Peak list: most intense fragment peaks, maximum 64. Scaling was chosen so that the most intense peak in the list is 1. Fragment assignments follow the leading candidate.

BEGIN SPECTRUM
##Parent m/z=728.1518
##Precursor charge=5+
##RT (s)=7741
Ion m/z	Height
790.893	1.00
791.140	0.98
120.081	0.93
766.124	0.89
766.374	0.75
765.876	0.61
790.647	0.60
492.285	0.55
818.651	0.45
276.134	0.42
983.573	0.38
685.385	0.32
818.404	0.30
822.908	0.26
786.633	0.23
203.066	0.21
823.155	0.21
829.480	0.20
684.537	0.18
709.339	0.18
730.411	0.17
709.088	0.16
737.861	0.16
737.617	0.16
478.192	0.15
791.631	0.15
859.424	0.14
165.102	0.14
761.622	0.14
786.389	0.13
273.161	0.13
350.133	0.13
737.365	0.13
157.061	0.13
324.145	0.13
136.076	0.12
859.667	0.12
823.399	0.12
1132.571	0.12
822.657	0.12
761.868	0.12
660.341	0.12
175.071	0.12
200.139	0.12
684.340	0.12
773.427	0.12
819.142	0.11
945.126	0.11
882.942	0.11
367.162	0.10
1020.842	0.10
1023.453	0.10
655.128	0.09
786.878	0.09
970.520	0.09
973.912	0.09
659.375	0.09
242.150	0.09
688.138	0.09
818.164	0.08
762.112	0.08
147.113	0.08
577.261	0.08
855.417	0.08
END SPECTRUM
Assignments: 120.081 = imm. F; 136.076 = imm. Y; 147.113 = y1; 175.071 = a2; 203.066 = b2; 273.161 = y4²⁺; 350.133 = b3; 478.192 = b4; 492.285 = y8²⁺; 577.261 = b5; 660.341 = y5; 773.427 = y6; 882.942 = y15²⁺; 945.126 = y25³⁺; 983.573 = y8; 1020.842 = y27³⁺
Likeliest peptide: SDFQVNLNNASRSQSSHSYDDSTLPLIDRNQK
Certainty: 0.90
Chemical formula: C151H238N48O57 | Calculated monoisotopic mass: 3635.7200 Da | Precursor error: +0.7 ppm | Matched intensity: 23% | Bonds covered: 11 of 31 | Neutral mass: 3635.723 Da | Order not fixed by the main ion series: S1-D2, N6-L7, N8-H17, S18-L24, P25-L26, R29-Q31

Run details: The sample is from Homo sapiens. Digestion enzyme: trypsin. Fragmentation used: HCD.